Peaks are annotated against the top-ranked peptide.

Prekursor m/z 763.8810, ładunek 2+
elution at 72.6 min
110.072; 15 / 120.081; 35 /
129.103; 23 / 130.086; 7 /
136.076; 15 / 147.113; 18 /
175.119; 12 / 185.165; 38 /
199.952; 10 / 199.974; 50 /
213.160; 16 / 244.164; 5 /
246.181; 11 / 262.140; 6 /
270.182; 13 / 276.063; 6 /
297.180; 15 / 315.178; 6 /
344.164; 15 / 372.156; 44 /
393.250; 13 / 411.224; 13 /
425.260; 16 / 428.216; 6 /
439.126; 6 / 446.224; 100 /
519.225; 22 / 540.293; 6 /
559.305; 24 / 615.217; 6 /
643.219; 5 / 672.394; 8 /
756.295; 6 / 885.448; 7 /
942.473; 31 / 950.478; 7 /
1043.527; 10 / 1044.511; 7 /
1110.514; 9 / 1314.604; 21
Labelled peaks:
y1: 147.113
y2: 262.140
y4: 446.224
y5: 559.305
y6: 672.394
y8: 950.478
y9: 1110.514
y11: 1314.604
b2: 213.160
b3: 270.182
y1-18: 129.103
y1-17: 130.086
y4-18: 428.216
a2: 185.165
internal C[Carbamidomethyl]D: 276.063
internal C[Carbamidomethyl]DY: 439.126
imm F: 120.081
imm Y: 136.076
Proposed peptide: VLGFC[Carbamidomethyl]DYILPSDK
Confidence in the match: 99%
Mods: carbamidomethylation on C5 | Formula: C70H107N15O21S | Mass error: -0.8 ppm | Intensity explained: 52% | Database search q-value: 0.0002 | Source protein: Sodium/potassium-transporting ATPase subunit alpha (LOC411083, A0A7M7IHQ2)

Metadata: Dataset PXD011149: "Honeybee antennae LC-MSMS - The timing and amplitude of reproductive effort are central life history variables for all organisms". The sample is from Apis mellifera. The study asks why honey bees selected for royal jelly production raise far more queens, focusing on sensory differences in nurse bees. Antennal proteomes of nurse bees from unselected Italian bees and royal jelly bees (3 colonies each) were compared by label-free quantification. Proteolytic enzyme: trypsin. Measurements were performed with Q Exactive as the instrument.